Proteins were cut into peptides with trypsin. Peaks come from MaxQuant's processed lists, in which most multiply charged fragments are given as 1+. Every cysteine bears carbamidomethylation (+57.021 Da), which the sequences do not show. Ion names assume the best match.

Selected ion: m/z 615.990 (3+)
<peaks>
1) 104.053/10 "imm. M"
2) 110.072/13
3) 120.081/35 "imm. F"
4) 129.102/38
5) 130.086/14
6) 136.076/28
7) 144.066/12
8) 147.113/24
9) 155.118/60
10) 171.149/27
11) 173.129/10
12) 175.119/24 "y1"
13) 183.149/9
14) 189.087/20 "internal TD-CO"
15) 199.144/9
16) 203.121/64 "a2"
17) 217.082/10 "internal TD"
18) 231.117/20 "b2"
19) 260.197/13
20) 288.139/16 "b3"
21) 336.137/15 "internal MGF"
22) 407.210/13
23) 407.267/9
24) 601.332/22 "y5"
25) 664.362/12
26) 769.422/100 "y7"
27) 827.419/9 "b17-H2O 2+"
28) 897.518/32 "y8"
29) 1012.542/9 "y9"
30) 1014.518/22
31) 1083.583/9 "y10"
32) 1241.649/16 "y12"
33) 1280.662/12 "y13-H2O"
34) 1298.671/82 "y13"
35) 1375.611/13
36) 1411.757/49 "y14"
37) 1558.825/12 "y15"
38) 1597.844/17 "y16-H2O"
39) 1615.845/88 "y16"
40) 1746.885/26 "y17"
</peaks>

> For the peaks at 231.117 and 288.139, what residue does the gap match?
The peaks are 57.022 apart, matching glycine (G) with residue mass 57.021.

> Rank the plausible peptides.
VMGFIGGTADKPAPITDR
Match probability: 0.99

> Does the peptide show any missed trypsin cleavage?
Zero.